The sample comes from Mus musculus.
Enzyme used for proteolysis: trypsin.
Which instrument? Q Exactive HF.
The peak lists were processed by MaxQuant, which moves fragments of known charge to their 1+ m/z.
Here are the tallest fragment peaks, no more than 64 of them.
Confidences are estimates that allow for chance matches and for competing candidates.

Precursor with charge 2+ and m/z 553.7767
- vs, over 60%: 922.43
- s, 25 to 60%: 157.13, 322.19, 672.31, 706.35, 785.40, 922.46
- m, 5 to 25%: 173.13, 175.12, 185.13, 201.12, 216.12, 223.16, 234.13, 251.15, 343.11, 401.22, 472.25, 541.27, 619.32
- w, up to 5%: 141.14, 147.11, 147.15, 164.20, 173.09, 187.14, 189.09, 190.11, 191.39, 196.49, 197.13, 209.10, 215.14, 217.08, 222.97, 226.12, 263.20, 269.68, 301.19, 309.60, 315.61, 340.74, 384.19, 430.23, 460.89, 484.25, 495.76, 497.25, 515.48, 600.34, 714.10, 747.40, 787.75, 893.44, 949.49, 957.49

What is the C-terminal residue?
R, that is, arginine.

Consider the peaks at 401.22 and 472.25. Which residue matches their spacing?
Peak-to-peak difference 71.03; matches alanine (A), residue mass 71.04.

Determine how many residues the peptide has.
Number of residues: 10.

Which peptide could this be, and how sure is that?
AISESFAPER [99%]

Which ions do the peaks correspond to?
| m/z | ion |
|---|---|
| 157.13 | a2 |
| 173.13 | IS-CO internal |
| 175.12 | y1 |
| 185.13 | b2 |
| 189.09 | SE-CO internal |
| 201.12 | IS internal |
| 217.08 | SE internal |
| 384.19 | y3-NH3 |
| 401.22 | y3 |
| 472.25 | y4 |
| 619.32 | y5 |
| 922.43 | y8 |

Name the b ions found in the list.
b2.

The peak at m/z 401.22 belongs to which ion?
The signal at m/z 401.22 corresponds to y3, namely the last 3 residues (PER), charge 1+.

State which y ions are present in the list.
y1, y3, y4, y5 and y8.